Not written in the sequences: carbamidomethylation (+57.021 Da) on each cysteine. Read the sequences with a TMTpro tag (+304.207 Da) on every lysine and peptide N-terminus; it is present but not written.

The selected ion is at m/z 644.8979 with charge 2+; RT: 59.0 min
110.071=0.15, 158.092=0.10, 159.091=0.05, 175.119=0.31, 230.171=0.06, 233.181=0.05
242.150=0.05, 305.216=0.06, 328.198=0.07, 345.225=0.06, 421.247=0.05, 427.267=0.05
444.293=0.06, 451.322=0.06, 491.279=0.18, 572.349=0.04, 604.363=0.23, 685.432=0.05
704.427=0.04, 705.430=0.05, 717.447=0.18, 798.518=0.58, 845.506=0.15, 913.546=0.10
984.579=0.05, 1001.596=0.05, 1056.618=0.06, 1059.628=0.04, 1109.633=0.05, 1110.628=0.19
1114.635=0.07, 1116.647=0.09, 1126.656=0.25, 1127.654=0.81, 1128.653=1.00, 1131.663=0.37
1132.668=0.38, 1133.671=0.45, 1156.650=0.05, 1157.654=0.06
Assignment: ADILQVGLR 99%
Mods: only the fixed ones; Elemental formula: C51[13C]7H102N14[15N]2O16; Theoretical neutral mass: 1287.7835 Da; Cleavages seen: 8 of 8; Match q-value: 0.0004; Protein: Polyadenylate-binding protein-interacting protein 1 (PAIP1, Q9H074); Position in protein: 293-301; Observed mass: 1287.781 Da
Fragment annotation: y1-NH3 at 158.092, y1 at 175.119, cleaved tag at 305.216, y3-NH3 at 328.198, y3 at 345.225, y4-NH3 at 427.267, y4 at 444.293, b2 at 491.279, y5 at 572.349, b3 at 604.363, y6 at 685.432, b4 at 717.447, y7 at 798.518, b5 at 845.506, y8 at 913.546, b7 at 1001.596

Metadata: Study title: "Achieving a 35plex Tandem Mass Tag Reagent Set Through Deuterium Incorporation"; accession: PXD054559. Sample: Homo sapiens. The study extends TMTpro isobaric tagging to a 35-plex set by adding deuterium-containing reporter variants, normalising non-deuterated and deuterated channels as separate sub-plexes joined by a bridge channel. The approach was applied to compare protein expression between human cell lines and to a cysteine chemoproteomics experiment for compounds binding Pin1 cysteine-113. Recorded for this sample: material: cells. Enzymatic digestion was performed using trypsin. For these spectra the fragmentation method was HCD.